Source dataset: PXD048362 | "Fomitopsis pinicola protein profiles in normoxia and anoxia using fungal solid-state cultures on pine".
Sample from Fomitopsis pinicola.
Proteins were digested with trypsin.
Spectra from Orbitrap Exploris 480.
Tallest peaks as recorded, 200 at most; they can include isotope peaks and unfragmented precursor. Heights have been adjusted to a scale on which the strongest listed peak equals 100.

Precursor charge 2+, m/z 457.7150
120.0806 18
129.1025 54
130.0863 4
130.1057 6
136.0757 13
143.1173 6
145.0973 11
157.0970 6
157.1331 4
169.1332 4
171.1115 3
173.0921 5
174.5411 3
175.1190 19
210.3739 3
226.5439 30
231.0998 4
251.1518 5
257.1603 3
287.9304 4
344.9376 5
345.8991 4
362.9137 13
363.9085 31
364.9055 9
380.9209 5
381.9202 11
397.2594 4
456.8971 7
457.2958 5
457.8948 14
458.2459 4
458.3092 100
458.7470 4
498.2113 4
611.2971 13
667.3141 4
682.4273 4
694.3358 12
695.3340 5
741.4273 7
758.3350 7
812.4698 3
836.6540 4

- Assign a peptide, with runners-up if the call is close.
    GVM[+15.9949]LC[+57.0215]YR [fairly confident]

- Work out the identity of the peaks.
  a(2) = 129.1025, a(2) M+1 = 130.1057, imm Y = 136.0757, b(2) = 157.0970, y(1) = 175.1190, y(3) = 498.2113, y(4) = 611.2971, y(5)-CH4SO = 694.3358, y(5)-CH4SO M+1 = 695.3340, y(5) = 758.3350

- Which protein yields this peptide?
  NAD(P)-binding protein (DAEQUDRAFT_667556, A0A165R775, Daedalea quercina), residues 119 to 125; number of other genes with the same peptide: 1.

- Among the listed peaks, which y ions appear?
  y1, y3, y4 and y5.

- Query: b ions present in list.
  b2.